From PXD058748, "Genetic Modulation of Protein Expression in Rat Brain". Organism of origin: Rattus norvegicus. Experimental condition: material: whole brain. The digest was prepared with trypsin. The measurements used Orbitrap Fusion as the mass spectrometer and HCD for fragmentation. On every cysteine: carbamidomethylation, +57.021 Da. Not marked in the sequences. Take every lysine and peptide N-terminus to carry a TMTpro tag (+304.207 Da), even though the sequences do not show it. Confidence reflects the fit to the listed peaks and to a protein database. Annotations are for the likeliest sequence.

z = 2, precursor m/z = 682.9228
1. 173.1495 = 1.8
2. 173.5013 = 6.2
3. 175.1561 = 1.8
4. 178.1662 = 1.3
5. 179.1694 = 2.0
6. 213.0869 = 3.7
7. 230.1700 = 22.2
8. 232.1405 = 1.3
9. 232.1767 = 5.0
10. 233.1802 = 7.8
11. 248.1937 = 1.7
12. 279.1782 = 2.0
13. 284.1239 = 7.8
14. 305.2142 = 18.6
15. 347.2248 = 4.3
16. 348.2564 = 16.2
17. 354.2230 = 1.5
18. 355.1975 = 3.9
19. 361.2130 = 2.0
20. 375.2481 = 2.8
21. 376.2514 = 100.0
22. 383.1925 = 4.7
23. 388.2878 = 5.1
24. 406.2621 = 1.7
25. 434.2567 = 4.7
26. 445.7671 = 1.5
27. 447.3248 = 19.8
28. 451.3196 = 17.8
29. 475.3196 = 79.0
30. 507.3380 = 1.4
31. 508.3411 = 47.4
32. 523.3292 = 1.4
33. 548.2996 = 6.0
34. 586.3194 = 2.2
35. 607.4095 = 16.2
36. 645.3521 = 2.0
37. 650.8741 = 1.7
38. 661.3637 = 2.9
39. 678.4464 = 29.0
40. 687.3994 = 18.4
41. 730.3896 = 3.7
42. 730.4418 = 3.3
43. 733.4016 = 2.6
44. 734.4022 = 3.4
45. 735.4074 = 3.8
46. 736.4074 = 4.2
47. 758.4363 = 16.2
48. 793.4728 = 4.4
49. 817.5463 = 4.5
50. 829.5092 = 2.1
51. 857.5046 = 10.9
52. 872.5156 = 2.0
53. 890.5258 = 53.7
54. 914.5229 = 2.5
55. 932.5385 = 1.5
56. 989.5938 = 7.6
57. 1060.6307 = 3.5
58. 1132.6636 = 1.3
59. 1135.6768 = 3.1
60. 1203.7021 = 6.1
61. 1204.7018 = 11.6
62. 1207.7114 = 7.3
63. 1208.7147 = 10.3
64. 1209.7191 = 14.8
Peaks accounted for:
451.3196 y1
508.3411 y2
607.4095 y3
817.5463 y5
434.2567 b1
548.2996 b2
645.3521 b3
758.4363 b4
857.5046 b5
914.5229 b6
406.2621 a1
730.4418 a4
829.5092 a5
305.2142 tag ion
Best hit: ENPIVGK
Confidence: 0.98
Calculated monoisotopic mass: 1363.8320 Da | Matched intensity: 23% | Bonds covered: 6 of 6 | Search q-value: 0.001 | From protein: Ras GTPase-activating protein 2 (Rasa2, Q63713) | Species: Rattus norvegicus | Residues whose order the peaks leave open: none